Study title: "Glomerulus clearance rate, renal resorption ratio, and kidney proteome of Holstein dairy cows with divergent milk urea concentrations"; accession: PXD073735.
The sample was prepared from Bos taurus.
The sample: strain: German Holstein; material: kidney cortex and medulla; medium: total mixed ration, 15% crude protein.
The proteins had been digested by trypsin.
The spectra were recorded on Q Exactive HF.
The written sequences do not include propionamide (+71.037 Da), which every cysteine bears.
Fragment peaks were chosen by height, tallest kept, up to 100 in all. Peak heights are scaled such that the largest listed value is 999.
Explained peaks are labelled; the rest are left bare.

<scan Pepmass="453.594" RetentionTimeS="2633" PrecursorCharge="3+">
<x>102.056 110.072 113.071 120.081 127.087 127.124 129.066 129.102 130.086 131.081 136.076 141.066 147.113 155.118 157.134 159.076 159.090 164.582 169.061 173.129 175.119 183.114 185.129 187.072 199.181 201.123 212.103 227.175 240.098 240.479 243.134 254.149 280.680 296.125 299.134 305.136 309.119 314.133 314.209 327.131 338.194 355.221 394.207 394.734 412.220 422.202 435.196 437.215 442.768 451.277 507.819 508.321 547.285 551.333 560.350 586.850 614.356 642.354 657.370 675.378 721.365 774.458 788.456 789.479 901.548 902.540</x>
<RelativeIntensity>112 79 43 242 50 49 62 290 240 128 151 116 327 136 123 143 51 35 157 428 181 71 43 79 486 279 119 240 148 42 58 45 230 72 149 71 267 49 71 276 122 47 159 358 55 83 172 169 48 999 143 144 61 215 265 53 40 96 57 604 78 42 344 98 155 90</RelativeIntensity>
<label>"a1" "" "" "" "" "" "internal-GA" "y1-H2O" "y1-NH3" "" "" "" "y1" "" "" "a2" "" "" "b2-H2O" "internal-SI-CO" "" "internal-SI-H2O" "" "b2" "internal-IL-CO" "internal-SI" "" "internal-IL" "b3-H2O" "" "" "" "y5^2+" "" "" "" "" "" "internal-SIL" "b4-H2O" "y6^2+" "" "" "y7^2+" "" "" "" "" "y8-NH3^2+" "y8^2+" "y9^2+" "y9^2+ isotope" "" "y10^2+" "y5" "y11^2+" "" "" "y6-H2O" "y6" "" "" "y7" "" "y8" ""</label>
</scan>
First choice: EGASILLDGRSIK (prob. 99%)
Formula: C58H103N17O20
Intensity explained: 67%
Backbone bonds with an ion: 8 of 12
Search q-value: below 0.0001
Organism: Bos taurus
Measured neutral mass: 1357.760 Da
Residues the ladder does not order: E1-G2, G9-I12